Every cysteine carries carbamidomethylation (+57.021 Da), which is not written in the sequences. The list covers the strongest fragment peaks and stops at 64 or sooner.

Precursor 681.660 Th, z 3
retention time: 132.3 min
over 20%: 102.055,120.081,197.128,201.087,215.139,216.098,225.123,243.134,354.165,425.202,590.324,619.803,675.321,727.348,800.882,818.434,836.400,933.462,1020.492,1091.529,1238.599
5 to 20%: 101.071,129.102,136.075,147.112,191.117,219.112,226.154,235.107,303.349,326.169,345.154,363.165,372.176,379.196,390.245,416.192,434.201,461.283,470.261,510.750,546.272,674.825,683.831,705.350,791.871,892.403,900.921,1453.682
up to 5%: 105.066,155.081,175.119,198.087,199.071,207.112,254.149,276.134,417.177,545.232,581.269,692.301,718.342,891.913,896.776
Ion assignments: 147.112 y1 +K, 390.245 y3 +SR, 461.283 y4 +A, 590.324 y5 +E, 705.350 y6 +D, 818.434 y7 +L, 933.462 y8 +D, 1020.492 y9 +S, 510.750 y9^2, 1091.529 y10 +A, 546.272 y10^2, 1238.599 y11 +F, 619.803 y11^2, 683.831 y12^2 +Q, 1453.682 y13 +S, 727.348 y13^2, 800.882 y14^2 +F, 836.400 y15^2 +A, 900.921 y16^2 +E, 243.134 b2 +EL, 372.176 b3 +E, 129.102 y1-H2O, 674.825 y12-H2O^2, 675.321 y12-NH3^2, 718.342 y13-H2O^2, 791.871 y14-H2O^2, 891.913 y16-H2O^2, 892.403 y16-NH3^2, 225.123 b2-H2O, 354.165 b3-H2O, 425.202 b4-H2O, 102.055 a1, 215.139 a2, 191.117 internal AF-CO, 198.087 internal SQ-H2O, 201.087 internal EA, 207.112 internal FS-CO, 216.098 internal SQ, 219.112 internal AF, 235.107 internal FS, 276.134 internal QF, 345.154 internal FSQ-H2O, 363.165 internal FSQ, 434.201 internal AFSQ, 101.071 Q immonium, 120.081 F immonium
Peptide candidates:
1) ELEAFSQFASDLDEASRK 0.99
Mods: none; Backbone bonds with an ion: 15 of 17; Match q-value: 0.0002

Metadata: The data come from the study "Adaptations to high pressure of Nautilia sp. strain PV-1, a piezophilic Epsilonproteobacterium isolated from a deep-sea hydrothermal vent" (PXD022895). The analysed material came from Nautilia sp. PV-1. Experimental condition: strain: PV-1; material: cells; genome: NZ_CP026530. Cleavage enzyme: trypsin. Spectra were acquired on Q Exactive HF.